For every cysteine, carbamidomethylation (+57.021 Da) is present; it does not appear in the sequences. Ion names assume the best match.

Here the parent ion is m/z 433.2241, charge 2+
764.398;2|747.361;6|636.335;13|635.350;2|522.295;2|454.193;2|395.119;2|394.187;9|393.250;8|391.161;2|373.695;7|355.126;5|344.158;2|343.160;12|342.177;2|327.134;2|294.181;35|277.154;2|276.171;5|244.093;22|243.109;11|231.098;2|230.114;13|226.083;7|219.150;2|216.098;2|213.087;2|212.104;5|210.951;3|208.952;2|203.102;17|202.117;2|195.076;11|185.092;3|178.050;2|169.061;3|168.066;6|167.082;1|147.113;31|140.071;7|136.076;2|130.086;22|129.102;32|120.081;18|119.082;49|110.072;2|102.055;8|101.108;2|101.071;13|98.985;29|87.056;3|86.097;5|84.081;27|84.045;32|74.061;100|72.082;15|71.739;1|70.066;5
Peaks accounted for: 147.113 -> y1 +K | 294.181 -> y2 +F | 393.250 -> y3 +V | 522.295 -> y4 +Q(deam) | 636.335 -> y5 +N | 764.398 -> y6 +Q | 230.114 -> b2 +TQ | 344.158 -> b3 +N | 129.102 -> y1-H2O | 130.086 -> y1-NH3 | 276.171 -> y2-H2O | 277.154 -> y2-NH3 | 747.361 -> y6-NH3 | 212.104 -> b2-H2O | 213.087 -> b2-NH3 | 327.134 -> b3-NH3 | 74.061 -> a1 | 202.117 -> a2 | 216.098 -> internal-NQ(deam)-CO | 243.109 -> internal-QN | 244.093 -> internal-NQ(deam) | 343.160 -> internal-NQ(deam)V | 72.082 -> immonium V | 84.045 -> immonium Q-NH3 | 84.081 -> immonium K-NH3 | 87.056 -> immonium N | 101.071 -> immonium Q | 101.108 -> immonium K | 120.081 -> immonium F
Plausible peptides:
1. TQNQ(deam)VFK | 0.95
Theoretical neutral mass: 864.4341 Da; Error: -0.6 ppm; Matched intensity: 69%; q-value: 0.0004; Protein's organism: Homo sapiens; Measured neutral mass: 864.434 Da; Order not fixed by the main ion series: none

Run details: Sample organism: Homo sapiens. The sample: strain: Flp-In T-REx HEK293; material: cell lysate; genotype: stable expression of EGFP-CALCOCO1; treatment: bait: EGFP-CALCOCO1; extract: GFP immunoprecipitate. Digestion of the proteins employed trypsin. Acquisition: HCD on Q Exactive.